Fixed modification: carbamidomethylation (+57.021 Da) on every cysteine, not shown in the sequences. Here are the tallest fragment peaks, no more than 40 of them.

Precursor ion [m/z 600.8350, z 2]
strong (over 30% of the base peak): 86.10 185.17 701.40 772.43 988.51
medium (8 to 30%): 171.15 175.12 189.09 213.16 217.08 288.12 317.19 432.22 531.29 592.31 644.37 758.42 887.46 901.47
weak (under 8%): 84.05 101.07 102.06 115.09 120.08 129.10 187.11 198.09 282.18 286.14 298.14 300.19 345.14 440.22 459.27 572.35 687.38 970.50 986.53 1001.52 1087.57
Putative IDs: no reliable match
Measured neutral mass: 1199.655 Da

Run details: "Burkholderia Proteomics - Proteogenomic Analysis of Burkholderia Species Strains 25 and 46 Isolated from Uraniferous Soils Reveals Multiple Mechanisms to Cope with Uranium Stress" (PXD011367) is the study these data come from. Sample source (organism): Burkholderia sp. H5.7(2011). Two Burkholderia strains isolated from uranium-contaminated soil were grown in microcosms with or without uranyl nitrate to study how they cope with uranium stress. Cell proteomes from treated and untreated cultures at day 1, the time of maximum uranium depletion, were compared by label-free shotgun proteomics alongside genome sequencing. Experimental condition: strain: SRS-46; genome: SAMN08567954; material: cells; treatment: untreated (no uranium); dose: 0 µM uranium; time: 1 day; medium: 4 M medium with 0.04% yeast extract. Proteins were subjected to digestion with trypsin. The mass spectrometer was Q Exactive.